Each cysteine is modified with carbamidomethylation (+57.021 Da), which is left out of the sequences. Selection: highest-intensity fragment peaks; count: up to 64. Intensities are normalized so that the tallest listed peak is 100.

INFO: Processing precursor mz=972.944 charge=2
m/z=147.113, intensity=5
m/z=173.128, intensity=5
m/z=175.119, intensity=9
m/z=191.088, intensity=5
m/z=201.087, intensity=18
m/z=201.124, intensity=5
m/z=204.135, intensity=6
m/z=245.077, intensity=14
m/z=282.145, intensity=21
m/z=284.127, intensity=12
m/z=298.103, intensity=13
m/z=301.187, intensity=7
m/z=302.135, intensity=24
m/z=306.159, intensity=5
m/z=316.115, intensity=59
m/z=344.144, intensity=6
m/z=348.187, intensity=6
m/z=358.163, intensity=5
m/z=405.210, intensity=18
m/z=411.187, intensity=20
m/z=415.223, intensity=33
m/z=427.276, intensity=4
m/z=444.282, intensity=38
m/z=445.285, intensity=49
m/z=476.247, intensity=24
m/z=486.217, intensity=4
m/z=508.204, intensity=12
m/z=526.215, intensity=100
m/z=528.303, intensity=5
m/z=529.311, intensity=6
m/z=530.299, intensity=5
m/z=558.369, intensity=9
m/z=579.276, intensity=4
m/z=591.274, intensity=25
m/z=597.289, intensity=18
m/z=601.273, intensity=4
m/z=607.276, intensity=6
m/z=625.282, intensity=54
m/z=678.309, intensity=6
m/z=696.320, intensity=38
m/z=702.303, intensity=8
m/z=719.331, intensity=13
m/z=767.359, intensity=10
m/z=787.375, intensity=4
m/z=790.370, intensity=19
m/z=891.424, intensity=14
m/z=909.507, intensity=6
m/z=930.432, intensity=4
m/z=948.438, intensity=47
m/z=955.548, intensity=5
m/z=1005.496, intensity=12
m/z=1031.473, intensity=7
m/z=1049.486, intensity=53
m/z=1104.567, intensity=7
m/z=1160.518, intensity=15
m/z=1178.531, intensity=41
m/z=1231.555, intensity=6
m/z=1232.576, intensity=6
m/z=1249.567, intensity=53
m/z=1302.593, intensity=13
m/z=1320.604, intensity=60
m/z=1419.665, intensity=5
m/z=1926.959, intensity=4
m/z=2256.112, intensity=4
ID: (pyro)-QVAEDVAAETGTAQDAGGSGK
Conf.: 0.99
PTMs: cyclisation to pyroglutamate on the N-terminus; Theoretical neutral mass: 1943.8708 Da; Backbone bonds with an ion: 17 of 20; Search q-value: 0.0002; From protein: DNA ligase-like protein (SRIMR7_08175, A0ABY3YWB2); Position in protein: 196-216; Measured neutral mass: 1943.873 Da
Identified fragments:
m/z=147.113, intensity=5, id=y1+
m/z=173.128, intensity=5, id=n/a
m/z=175.119, intensity=9, id=n/a
m/z=191.088, intensity=5, id=n/a
m/z=201.087, intensity=18, id=int AE
m/z=201.124, intensity=5, id=n/a
m/z=204.135, intensity=6, id=y2+
m/z=245.077, intensity=14, id=int ED
m/z=282.145, intensity=21, id=b3+
m/z=284.127, intensity=12, id=int AET-H2O
m/z=298.103, intensity=13, id=int AED-H2O
m/z=301.187, intensity=7, id=n/a
m/z=302.135, intensity=24, id=int AET
m/z=306.159, intensity=5, id=n/a
m/z=316.115, intensity=59, id=int AED
m/z=344.144, intensity=6, id=int EDV
m/z=348.187, intensity=6, id=y4+
m/z=358.163, intensity=5, id=n/a
m/z=405.210, intensity=18, id=y5+
m/z=411.187, intensity=20, id=b4+
m/z=415.223, intensity=33, id=n/a
m/z=427.276, intensity=4, id=n/a
m/z=444.282, intensity=38, id=n/a
m/z=445.285, intensity=49, id=n/a
m/z=476.247, intensity=24, id=y6+
m/z=486.217, intensity=4, id=n/a
m/z=508.204, intensity=12, id=b5-H2O+
m/z=526.215, intensity=100, id=b5+
m/z=528.303, intensity=5, id=n/a
m/z=529.311, intensity=6, id=n/a
m/z=530.299, intensity=5, id=n/a
m/z=558.369, intensity=9, id=n/a
m/z=579.276, intensity=4, id=n/a
m/z=591.274, intensity=25, id=y7+
m/z=597.289, intensity=18, id=a6+
m/z=601.273, intensity=4, id=n/a
m/z=607.276, intensity=6, id=b6-H2O+
m/z=625.282, intensity=54, id=b6+
m/z=678.309, intensity=6, id=b7-H2O+
m/z=696.320, intensity=38, id=b7+
m/z=702.303, intensity=8, id=y8-NH3+
m/z=719.331, intensity=13, id=y8+
m/z=767.359, intensity=10, id=b8+
m/z=787.375, intensity=4, id=n/a
m/z=790.370, intensity=19, id=y9+
m/z=891.424, intensity=14, id=y10+
m/z=909.507, intensity=6, id=n/a
m/z=930.432, intensity=4, id=y11-H2O+
m/z=948.438, intensity=47, id=y11+
m/z=955.548, intensity=5, id=n/a
m/z=1005.496, intensity=12, id=n/a
m/z=1031.473, intensity=7, id=y12-H2O+
m/z=1049.486, intensity=53, id=y12+
m/z=1104.567, intensity=7, id=n/a
m/z=1160.518, intensity=15, id=y13-H2O+
m/z=1178.531, intensity=41, id=y13+
m/z=1231.555, intensity=6, id=y14-H2O+
m/z=1232.576, intensity=6, id=n/a
m/z=1249.567, intensity=53, id=y14+
m/z=1302.593, intensity=13, id=y15-H2O+
m/z=1320.604, intensity=60, id=y15+
m/z=1419.665, intensity=5, id=y16+
m/z=1926.959, intensity=4, id=n/a
m/z=2256.112, intensity=4, id=n/a

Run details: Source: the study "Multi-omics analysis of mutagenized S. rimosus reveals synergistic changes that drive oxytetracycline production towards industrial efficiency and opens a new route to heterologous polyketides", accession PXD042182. The origin of the sample is Streptomyces rimosus subsp. rimosus. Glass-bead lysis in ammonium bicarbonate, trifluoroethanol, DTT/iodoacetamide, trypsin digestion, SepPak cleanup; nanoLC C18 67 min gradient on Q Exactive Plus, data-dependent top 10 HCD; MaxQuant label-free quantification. Experimental condition: material: cells. Peptides were generated by digestion with trypsin. Fragments with a clear isotope pattern were recalculated as singly charged ions.